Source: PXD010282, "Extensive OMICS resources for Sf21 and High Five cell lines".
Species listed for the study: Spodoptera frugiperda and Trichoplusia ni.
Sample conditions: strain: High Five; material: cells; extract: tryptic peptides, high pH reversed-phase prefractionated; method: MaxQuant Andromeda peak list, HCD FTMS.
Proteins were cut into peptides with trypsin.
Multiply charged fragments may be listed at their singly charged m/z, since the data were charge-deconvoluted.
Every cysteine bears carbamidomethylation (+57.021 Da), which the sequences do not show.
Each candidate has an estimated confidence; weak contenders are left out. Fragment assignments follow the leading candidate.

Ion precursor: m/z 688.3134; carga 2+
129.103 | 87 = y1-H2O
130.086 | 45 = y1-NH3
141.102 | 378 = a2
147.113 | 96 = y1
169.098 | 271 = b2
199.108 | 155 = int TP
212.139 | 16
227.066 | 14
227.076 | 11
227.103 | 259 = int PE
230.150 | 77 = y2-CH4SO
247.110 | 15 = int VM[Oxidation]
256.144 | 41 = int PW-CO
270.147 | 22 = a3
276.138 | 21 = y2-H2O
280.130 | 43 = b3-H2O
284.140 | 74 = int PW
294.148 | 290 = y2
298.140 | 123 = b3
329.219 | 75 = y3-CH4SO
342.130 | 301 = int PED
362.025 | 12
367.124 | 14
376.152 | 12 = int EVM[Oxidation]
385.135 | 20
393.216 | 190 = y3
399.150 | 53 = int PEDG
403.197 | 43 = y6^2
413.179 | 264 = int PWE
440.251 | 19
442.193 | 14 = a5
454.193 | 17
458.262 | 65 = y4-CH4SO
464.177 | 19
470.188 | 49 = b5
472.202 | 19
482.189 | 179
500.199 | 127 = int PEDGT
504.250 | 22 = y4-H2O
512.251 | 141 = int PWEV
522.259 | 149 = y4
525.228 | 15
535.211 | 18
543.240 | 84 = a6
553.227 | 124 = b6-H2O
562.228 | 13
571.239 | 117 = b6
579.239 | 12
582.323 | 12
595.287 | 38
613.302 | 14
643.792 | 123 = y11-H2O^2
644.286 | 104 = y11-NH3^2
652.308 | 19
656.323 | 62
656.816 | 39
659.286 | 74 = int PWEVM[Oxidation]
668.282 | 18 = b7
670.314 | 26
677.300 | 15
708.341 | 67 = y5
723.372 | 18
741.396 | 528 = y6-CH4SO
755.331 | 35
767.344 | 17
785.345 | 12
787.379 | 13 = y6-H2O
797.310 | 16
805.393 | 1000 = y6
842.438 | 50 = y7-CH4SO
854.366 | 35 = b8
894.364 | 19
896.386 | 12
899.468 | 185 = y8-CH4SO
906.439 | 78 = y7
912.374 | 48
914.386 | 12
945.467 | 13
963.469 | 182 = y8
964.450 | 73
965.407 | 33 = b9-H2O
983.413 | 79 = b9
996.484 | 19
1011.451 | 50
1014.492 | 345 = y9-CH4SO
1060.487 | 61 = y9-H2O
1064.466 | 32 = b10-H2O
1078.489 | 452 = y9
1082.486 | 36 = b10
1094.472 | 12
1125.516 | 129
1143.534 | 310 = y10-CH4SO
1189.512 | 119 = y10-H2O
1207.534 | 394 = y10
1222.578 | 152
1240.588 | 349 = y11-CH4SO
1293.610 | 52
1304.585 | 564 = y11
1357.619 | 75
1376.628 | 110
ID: APEDGTPWEVM[Oxidation]K
Est. probability: 99%
Elemental formula: C60H90N14O21S; Matched intensity: 86%; Backbone bonds with an ion: 11 of 11; Protein: Zinc finger CCHC domain-containing protein 9-like (LOC113507649, A0A7E5X0Y8); Protein positions: 17-28; Order not shown by the fragments: none